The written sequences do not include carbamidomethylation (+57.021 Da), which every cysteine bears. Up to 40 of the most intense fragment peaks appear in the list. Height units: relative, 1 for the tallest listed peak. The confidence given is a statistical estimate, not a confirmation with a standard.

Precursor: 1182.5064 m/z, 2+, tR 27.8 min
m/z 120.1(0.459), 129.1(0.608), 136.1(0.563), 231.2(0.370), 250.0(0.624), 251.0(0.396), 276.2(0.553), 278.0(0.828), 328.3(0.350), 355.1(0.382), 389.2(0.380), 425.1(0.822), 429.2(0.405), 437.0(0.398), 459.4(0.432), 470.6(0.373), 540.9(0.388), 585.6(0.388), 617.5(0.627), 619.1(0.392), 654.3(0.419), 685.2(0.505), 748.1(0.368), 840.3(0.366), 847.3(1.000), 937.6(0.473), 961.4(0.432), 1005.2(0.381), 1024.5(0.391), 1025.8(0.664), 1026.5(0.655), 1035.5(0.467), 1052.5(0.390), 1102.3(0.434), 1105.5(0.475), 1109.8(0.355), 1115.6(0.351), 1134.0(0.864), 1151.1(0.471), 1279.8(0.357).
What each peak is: {"276.2": "y2", "389.2": "y3", "847.3": "y7", "278.0": "b2", "425.1": "b3", "654.3": "b6", "129.1": "y1-H2O", "250.0": "a2", "120.1": "F immonium", "136.1": "Y immonium"}
Putative peptide: NYFAGTEDEDEFVDDEVIEK
Probability correct: 90%
Modified residues: none
Elemental formula: C103H146N22O42
Error: +0.7 ppm
Matched intensity: 32%
Observed mass: 2362.998 Da

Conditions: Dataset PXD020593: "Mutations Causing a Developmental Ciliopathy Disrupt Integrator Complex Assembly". Organisms in this study: Drosophila melanogaster and Homo sapiens. The digesting enzyme was trypsin. The data come from Orbitrap Fusion. Fragment m/z values are accurate only to about 0.5.